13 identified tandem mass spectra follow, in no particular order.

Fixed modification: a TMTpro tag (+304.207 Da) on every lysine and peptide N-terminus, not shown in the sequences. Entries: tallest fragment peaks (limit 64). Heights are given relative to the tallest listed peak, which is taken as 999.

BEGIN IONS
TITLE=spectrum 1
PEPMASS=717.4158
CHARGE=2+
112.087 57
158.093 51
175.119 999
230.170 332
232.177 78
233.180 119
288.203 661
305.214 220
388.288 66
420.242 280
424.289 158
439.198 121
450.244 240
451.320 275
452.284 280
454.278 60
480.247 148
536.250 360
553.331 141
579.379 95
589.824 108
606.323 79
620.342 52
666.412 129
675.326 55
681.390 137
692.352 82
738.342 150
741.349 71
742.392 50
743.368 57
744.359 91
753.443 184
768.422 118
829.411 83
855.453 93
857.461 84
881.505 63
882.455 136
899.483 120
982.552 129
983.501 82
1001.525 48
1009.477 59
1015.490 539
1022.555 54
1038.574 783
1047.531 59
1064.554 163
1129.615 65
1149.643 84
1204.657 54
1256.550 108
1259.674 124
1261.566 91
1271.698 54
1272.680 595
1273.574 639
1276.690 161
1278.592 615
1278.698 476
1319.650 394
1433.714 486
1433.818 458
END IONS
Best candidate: FTQSSQK - 90%
Error: -0.1 ppm; Explained intensity: 19%; Backbone bonds with an ion: 6 of 6; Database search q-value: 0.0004; Protein: Golgi-specific brefeldin A-resistance guanine nucleotide exchange factor 1 (GBF1, Q92538); Protein's organism: Homo sapiens
Ions assigned: tag ion at 305.214; a1 at 424.289; y1 at 451.320; b1 at 452.284; b2 at 553.331; y2 at 579.379; y3 at 666.412; b3 at 681.390; y4 at 753.443; b4 at 768.422; b5 at 855.453; y5 at 881.505; y6 at 982.552; prec at 1433.818

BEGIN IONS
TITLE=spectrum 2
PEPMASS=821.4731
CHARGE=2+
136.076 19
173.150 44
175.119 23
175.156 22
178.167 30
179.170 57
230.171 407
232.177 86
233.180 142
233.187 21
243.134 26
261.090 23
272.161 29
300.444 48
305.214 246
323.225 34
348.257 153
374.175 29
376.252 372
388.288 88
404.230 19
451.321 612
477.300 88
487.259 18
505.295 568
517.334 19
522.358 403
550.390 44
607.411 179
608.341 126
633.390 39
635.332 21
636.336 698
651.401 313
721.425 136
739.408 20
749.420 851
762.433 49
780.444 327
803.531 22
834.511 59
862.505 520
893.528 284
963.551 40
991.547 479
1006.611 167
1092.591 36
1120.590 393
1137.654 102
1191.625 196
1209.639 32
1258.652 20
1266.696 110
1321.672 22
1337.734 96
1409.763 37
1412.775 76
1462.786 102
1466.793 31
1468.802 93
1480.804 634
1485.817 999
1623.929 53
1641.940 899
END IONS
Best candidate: AEMLLEEAK - 99%
Error: +0.7 ppm; Explained intensity: 70%; Backbone bonds with an ion: 8 of 8; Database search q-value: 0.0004; Protein: Laminin subunit beta-1 (LAMB1, P07942); Protein's organism: Homo sapiens
Ions assigned: int LE at 243.134; int EM at 261.090; tag ion at 305.214; a1 at 348.257; int EML at 374.175; b1 at 376.252; y1 at 451.321; a2 at 477.300; int EMLL at 487.259; b2 at 505.295; y2 at 522.358; a3 at 608.341; y3-H2O at 633.390; b3 at 636.336; y3 at 651.401; a4 at 721.425; b4 at 749.420; y4-H2O at 762.433; y4 at 780.444; a5 at 834.511; b5 at 862.505; y5 at 893.528; a6 at 963.551; b6 at 991.547; y6 at 1006.611; a7 at 1092.591; b7 at 1120.590; y7 at 1137.654; b8 at 1191.625; y8 at 1266.696; prec at 1641.940

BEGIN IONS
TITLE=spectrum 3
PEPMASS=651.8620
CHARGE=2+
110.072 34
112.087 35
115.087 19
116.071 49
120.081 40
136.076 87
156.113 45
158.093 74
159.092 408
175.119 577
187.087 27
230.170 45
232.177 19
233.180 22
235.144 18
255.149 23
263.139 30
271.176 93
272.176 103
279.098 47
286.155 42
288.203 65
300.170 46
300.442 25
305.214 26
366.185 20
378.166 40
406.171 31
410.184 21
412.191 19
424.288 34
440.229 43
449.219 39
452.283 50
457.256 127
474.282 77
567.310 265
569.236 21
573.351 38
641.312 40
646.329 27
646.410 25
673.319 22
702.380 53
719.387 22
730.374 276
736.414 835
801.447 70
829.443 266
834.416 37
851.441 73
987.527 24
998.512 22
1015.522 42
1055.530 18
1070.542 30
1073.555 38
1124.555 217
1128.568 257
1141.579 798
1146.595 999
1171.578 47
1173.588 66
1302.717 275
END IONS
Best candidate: FDYVWLR - 99%
Error: +0.1 ppm; Explained intensity: 59%; Backbone bonds with an ion: 6 of 6; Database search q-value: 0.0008; Protein: Trimethyllysine dioxygenase, mitochondrial (TMLHE, Q9NVH6); Protein's organism: Homo sapiens
Ions assigned: immonium R-NH3 at 112.087; immonium F at 120.081; immonium Y at 136.076; y1-NH3 at 158.093; immonium W at 159.092; y1 at 175.119; int YV-CO at 235.144; int YV at 263.139; y2-NH3 at 271.176; int WL-CO at 272.176; int DY at 279.098; int VW at 286.155; y2 at 288.203; int WL at 300.170; tag ion at 305.214; int DYV at 378.166; a1 at 424.288; int YVW at 449.219; b1 at 452.283; y3-NH3 at 457.256; y3 at 474.282; b2 at 567.310; y4 at 573.351; a3 at 702.380; y5-NH3 at 719.387; b3 at 730.374; y5 at 736.414; a4 at 801.447; b4 at 829.443; y6-NH3 at 834.416; y6 at 851.441; a5 at 987.527; b5 at 1015.522; prec at 1302.717

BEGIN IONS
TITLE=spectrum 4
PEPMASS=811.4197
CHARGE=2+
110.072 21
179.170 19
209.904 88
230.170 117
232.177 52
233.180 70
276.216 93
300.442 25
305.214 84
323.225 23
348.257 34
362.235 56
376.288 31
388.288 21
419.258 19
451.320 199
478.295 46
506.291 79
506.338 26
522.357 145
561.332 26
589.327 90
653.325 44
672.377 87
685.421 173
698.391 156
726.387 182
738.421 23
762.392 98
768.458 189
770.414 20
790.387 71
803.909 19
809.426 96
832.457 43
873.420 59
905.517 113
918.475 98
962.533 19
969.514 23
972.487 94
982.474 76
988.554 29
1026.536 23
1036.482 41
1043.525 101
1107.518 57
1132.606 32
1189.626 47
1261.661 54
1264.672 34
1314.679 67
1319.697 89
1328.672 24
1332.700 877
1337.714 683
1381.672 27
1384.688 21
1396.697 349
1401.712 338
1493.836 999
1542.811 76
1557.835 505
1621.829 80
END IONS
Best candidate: GGSM(ox)HM(ox)YAK - 90%
Error: -0.1 ppm; Explained intensity: 25%; Backbone bonds with an ion: 8 of 8; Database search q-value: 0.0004; Protein: Pyruvate dehydrogenase E1 component subunit alpha, somatic form, mitochondrial (PDHA1, P08559); Protein's organism: Homo sapiens
Ions assigned: immonium H at 110.072; tag ion at 305.214; b1 at 362.235; b2 at 419.258; y1 at 451.320; a3 at 478.295; b3 at 506.291; y2 at 522.357; b4-CH4SO at 589.327; b4 at 653.325; y3 at 685.421; b5-CH4SO at 726.387; a5 at 762.392; y4-CH4SO at 768.458; b5 at 790.387; y4 at 832.457; b6-CH4SO at 873.420; y5-CH4SO at 905.517; y5 at 969.514; b7-CH4SO at 1036.482; b8-CH4SO at 1107.518; prec at 1621.829

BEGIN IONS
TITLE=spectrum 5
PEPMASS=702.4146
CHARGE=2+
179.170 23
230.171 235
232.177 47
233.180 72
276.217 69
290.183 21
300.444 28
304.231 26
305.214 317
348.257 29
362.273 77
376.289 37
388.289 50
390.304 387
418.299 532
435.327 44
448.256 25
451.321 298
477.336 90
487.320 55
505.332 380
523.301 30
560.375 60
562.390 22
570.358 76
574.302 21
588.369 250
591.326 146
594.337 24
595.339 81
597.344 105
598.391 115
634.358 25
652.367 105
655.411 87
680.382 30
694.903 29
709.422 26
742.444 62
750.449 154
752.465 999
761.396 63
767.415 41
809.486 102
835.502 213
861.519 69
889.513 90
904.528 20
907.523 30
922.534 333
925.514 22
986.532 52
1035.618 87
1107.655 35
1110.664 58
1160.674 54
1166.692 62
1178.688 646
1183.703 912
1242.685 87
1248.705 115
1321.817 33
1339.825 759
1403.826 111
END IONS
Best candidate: ISM(ox)PGFK - 99%
Error: +0.5 ppm; Explained intensity: 48%; Backbone bonds with an ion: 6 of 6; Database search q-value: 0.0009; Protein: Neuroblast differentiation-associated protein AHNAK (AHNAK, Q09666); Protein's organism: Homo sapiens
Ions assigned: tag ion at 305.214; a1 at 390.304; b1 at 418.299; y1 at 451.321; a2 at 477.336; b2-H2O at 487.320; b2 at 505.332; b3-CH4SO at 588.369; y2 at 598.391; b3-H2O at 634.358; b3 at 652.367; y3 at 655.411; b5-CH4SO at 742.444; y4 at 752.465; y5-CH4SO at 835.502; b6-CH4SO at 889.513; y6-CH4SO at 922.534; y6 at 986.532; prec at 1403.826

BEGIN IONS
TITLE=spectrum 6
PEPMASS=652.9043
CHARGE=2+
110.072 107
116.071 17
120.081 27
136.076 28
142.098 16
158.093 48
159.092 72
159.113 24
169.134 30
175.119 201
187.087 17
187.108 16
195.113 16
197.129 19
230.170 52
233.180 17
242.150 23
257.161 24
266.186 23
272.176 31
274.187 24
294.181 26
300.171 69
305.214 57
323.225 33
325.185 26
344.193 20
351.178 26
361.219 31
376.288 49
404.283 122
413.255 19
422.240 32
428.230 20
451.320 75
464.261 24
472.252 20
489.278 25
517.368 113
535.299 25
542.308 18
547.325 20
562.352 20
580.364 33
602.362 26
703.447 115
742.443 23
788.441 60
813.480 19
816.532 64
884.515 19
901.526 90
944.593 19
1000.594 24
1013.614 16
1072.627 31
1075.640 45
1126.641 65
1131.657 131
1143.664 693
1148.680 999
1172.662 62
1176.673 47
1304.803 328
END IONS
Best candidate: VIWLQSVR - 99%
Error: +0.3 ppm; Explained intensity: 34%; Backbone bonds with an ion: 7 of 7; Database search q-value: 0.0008; Protein: Chaperone Ric-8A (RIC8A, Q9NPQ8); Protein's organism: Homo sapiens
Ions assigned: y1-NH3 at 158.093; immonium W at 159.092; y1 at 175.119; y2-NH3 at 257.161; y2 at 274.187; tag ion at 305.214; y3-NH3 at 344.193; y3 at 361.219; a1 at 376.288; b1 at 404.283; int IWL at 413.255; int WLQ at 428.230; y4-NH3 at 472.252; y4 at 489.278; b2 at 517.368; y5 at 602.362; b3 at 703.447; y6 at 788.441; b4 at 816.532; y7 at 901.526; b5 at 944.593; b6-H2O at 1013.614; prec at 1304.803

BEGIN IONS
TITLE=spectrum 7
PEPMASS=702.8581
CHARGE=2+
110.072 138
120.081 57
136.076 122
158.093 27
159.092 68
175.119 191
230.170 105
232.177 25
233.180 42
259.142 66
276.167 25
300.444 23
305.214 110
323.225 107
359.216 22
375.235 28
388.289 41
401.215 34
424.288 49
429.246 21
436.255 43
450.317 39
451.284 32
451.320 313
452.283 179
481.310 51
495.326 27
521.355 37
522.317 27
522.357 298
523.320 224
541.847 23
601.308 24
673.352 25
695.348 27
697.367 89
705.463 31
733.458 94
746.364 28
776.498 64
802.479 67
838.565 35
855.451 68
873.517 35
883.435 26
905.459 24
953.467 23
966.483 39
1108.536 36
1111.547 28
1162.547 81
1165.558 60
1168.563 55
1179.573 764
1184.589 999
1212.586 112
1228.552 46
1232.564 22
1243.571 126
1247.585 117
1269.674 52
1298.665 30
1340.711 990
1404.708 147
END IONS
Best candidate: MFNWM(ox)VTR - 90%
Error: +0.1 ppm; Explained intensity: 15%; Backbone bonds with an ion: 5 of 7; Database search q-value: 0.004
Ions assigned: immonium F at 120.081; y1-NH3 at 158.093; immonium W at 159.092; y1 at 175.119; y2-NH3 at 259.142; y2 at 276.167; tag ion at 305.214; y3 at 375.235; b1 at 436.255; b3 at 697.367; y7-CH4SO at 905.459; b5-CH4SO at 966.483; b6-H2O at 1111.547; b7-H2O at 1212.586; prec at 1404.708

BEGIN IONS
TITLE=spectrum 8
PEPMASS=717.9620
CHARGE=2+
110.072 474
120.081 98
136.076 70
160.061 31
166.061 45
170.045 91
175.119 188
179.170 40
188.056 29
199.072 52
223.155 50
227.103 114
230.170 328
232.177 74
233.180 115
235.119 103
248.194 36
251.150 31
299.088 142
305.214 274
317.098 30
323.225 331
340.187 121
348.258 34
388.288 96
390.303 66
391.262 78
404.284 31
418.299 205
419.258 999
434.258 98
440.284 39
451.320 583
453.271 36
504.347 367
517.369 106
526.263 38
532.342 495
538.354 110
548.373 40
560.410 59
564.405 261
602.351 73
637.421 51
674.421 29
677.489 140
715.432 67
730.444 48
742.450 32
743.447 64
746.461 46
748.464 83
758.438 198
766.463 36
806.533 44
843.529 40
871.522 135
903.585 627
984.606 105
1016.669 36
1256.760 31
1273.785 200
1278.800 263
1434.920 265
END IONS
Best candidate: NIPEILK - 99%
Error: -0.6 ppm; Explained intensity: 54%; Backbone bonds with an ion: 6 of 6; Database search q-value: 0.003; Protein: Intermembrane lipid transfer protein VPS13C (VPS13C, Q709C8); Protein's organism: Homo sapiens
Ions assigned: int PE at 227.103; tag ion at 305.214; int IPE at 340.187; a1 at 391.262; b1 at 419.258; y1 at 451.320; int IPEI at 453.271; a2 at 504.347; b2 at 532.342; y2 at 564.405; y3 at 677.489; a4 at 730.444; b4 at 758.438; y4 at 806.533; a5 at 843.529; b5 at 871.522; y5 at 903.585; b6 at 984.606; y6 at 1016.669; prec at 1434.920

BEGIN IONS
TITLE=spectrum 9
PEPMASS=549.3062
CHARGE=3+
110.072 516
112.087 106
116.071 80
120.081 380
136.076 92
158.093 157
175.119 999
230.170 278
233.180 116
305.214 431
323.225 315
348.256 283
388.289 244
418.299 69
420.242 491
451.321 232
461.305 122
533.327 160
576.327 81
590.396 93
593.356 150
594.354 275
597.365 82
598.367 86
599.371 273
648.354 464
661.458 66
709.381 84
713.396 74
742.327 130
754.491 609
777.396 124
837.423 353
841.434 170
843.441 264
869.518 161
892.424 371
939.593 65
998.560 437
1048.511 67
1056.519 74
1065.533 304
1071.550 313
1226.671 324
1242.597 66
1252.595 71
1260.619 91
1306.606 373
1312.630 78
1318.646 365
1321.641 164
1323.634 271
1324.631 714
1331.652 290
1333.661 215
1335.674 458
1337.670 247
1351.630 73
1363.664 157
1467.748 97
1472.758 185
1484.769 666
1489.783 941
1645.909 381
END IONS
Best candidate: DIDEDFKR - 99%
Error: -0.0 ppm; Explained intensity: 35%; Backbone bonds with an ion: 6 of 7; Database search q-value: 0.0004; Protein: Atlastin-2 (ATL2, Q8NHH9); Protein's organism: Homo sapiens
Ions assigned: immonium R-NH3 at 112.087; immonium F at 120.081; y1-NH3 at 158.093; y1 at 175.119; tag ion at 305.214; b1 at 420.242; b2 at 533.327; y2-NH3 at 590.396; b3 at 648.354; y3 at 754.491; b4 at 777.396; y4 at 869.518; b5 at 892.424; y5 at 998.560; y7 at 1226.671; prec at 1645.909

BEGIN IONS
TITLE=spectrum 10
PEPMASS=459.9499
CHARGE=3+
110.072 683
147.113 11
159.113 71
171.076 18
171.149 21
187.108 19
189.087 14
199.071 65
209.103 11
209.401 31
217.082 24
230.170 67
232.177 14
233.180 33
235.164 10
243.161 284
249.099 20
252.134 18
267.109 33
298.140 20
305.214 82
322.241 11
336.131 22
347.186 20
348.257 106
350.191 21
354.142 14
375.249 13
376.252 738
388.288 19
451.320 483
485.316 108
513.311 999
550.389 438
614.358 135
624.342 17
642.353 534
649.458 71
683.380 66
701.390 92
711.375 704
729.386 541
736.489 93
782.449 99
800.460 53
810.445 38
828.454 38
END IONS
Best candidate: AHESVVK - 99%
Error: +0.4 ppm; Explained intensity: 89%; Backbone bonds with an ion: 6 of 6; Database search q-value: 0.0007; Protein: Cytochrome c oxidase subunit 4 isoform 1, mitochondrial (COX4I1, P13073); Protein's organism: Homo sapiens
Ions assigned: immonium H at 110.072; int SV-CO at 159.113; int SV at 187.108; int ES-CO at 189.087; int ES-H2O at 199.071; int ES at 217.082; int HE-H2O at 249.099; int HE at 267.109; tag ion at 305.214; int HES-H2O at 336.131; a1 at 348.257; int HES at 354.142; b1 at 376.252; y1 at 451.320; a2 at 485.316; b2 at 513.311; y2 at 550.389; a3 at 614.358; b3-H2O at 624.342; b3 at 642.353; y3 at 649.458; a4 at 701.390; b4-H2O at 711.375; b4 at 729.386; y4 at 736.489; a5 at 800.460; b5-H2O at 810.445; b5 at 828.454

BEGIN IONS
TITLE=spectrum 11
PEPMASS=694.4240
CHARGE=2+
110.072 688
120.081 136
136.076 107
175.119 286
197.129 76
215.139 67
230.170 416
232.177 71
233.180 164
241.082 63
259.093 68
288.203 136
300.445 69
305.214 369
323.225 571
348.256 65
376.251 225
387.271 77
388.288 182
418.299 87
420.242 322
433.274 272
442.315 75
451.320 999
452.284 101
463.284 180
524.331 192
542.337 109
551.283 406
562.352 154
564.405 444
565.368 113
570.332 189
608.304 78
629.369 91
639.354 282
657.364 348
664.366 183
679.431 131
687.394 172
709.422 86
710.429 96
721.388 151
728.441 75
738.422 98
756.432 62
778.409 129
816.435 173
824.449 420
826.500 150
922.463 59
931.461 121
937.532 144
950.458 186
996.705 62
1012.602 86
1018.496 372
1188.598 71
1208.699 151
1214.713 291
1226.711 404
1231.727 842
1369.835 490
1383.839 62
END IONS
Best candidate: ASVFDLK - 99%
Error: -2.4 ppm; Explained intensity: 26%; Backbone bonds with an ion: 6 of 6; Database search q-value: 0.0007; Protein: Solute carrier family 67 member A1 (SLC67A1, Q96BI1); Protein's organism: Homo sapiens
Ions assigned: immonium F at 120.081; tag ion at 305.214; a1 at 348.256; b1 at 376.251; y1 at 451.320; b2 at 463.284; b3 at 562.352; y2 at 564.405; y3 at 679.431; b4 at 709.422; b5 at 824.449; y4 at 826.500; b6 at 937.532; y6 at 1012.602

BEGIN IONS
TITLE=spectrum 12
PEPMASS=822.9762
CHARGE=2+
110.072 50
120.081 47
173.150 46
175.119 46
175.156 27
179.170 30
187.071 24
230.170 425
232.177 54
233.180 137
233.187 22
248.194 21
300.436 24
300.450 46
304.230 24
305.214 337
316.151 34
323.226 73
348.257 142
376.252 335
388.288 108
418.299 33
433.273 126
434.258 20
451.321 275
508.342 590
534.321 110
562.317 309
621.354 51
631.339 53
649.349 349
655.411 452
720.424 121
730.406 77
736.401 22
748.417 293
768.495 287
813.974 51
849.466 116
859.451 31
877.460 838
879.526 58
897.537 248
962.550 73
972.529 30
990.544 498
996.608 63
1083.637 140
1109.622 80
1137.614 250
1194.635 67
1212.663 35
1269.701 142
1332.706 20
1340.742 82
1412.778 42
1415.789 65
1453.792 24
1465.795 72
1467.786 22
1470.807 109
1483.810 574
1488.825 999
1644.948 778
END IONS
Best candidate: AGESVELFGK - 99%
Error: -0.1 ppm; Explained intensity: 70%; Backbone bonds with an ion: 9 of 9; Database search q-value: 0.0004; Protein: Myosin light chain kinase, smooth muscle (MYLK, Q15746); Protein's organism: Homo sapiens
Ions assigned: immonium F at 120.081; int GE at 187.071; tag ion at 305.214; int ESV at 316.151; a1 at 348.257; b1 at 376.252; b2 at 433.273; y1 at 451.321; y2 at 508.342; a3 at 534.321; b3 at 562.317; a4 at 621.354; b4-H2O at 631.339; b4 at 649.349; y3 at 655.411; a5 at 720.424; b5-H2O at 730.406; b5 at 748.417; y4 at 768.495; prec-H2O++ at 813.974; a6 at 849.466; b6-H2O at 859.451; b6 at 877.460; y5-H2O at 879.526; y5 at 897.537; a7 at 962.550; b7-H2O at 972.529; b7 at 990.544; y6 at 996.608; y7 at 1083.637; a8 at 1109.622; b8 at 1137.614; b9 at 1194.635; y9 at 1269.701; prec at 1644.948

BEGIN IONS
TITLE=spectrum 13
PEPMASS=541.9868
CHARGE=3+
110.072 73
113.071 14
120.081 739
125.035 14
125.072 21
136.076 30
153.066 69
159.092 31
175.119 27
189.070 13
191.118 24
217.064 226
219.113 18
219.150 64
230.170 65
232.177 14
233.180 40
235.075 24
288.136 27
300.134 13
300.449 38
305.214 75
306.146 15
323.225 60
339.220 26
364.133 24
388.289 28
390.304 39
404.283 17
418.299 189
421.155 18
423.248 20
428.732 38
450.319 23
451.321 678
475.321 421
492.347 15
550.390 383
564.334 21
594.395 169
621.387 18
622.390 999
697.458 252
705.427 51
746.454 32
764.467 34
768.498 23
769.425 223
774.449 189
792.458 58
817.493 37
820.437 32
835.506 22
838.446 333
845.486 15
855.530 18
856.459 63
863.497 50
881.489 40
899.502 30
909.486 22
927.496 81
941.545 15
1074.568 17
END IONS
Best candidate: LGFM(ox)SAFVK - 99%
Error: +2.1 ppm; Explained intensity: 81%; Backbone bonds with an ion: 8 of 8; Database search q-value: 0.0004; Protein: Dihydrolipoyllysine-residue succinyltransferase component of 2-oxoglutarate dehydrogenase complex, mitochondrial (DLST, P36957); Protein's organism: Homo sapiens
Ions assigned: immonium F at 120.081; int AF-CO at 191.118; int M(ox)S-H2O at 217.064; int AF at 219.113; int M(ox)S at 235.075; int SAF-H2O at 288.136; tag ion at 305.214; int SAF at 306.146; a1 at 390.304; b1 at 418.299; y1 at 451.321; b2 at 475.321; y2 at 550.390; a3 at 594.395; b3 at 622.390; y3 at 697.458; b4-CH4SO at 705.427; y4 at 768.498; b4 at 769.425; b5-CH4SO at 792.458; b5-H2O at 838.446; y5 at 855.530; b5 at 856.459; b6-CH4SO at 863.497; a6 at 899.502; b6-H2O at 909.486; b6 at 927.496; b7 at 1074.568

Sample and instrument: The sample was sourced from Homo sapiens. The study seeks molecular signatures of myocardial recovery (reverse remodeling) after left ventricular assist device support in heart failure. Paired pre- and post-LVAD myocardial samples from responders and non-responders, plus non-failing control hearts, were profiled by RNA-seq and TMT proteomics and phosphoproteomics, with follow-up in rodent cardiomyocytes and engineered heart tissues. The digestion used trypsin. Instrument of acquisition: Q Exactive HF-X. Fragments with a clear isotope pattern were recalculated as singly charged ions.